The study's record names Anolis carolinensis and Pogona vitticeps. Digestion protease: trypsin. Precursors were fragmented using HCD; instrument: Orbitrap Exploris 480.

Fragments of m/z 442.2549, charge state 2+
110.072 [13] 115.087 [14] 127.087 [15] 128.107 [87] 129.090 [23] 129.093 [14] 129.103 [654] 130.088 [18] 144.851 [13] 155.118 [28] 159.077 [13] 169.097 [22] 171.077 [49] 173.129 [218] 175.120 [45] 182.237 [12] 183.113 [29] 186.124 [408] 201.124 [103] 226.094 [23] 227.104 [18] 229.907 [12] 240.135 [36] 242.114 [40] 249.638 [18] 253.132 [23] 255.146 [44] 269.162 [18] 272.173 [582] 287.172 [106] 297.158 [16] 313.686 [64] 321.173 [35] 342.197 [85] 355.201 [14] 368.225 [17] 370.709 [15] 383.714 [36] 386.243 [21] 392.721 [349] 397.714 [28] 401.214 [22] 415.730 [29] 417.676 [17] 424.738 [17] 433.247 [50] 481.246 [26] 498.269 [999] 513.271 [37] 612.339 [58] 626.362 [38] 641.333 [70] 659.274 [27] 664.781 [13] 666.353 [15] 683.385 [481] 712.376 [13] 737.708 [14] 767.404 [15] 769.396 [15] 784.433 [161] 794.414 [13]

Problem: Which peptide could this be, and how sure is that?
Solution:
1) VTGKPEPR, probability 99%

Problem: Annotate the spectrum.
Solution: 159.077: int(TG) | 173.129: a2 | 175.120: y1 | 183.113: b2-H2O | 186.124: int(GK) | 201.124: b2 | 227.104: int(PE) | 240.135: b3-H2O | 249.638: y4²⁺ | 255.146: y2-NH3 | 269.162: int(TGK-H2O) | 272.173: y2 | 287.172: int(TGK) | 313.686: y5²⁺ | 342.197: y6²⁺ | 355.201: b7²⁺ | 383.714: y7-H2O²⁺ | 386.243: b4 | 392.721: y7²⁺ | 401.214: y3 | 433.247: parent-H2O²⁺ | 481.246: y4-NH3 | 498.269: y4 | 612.339: b6 | 626.362: y5 | 666.353: y6-NH3 | 683.385: y6 | 767.404: y7-NH3 | 784.433: y7

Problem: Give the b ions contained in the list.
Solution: b2, b4, b6 and b7.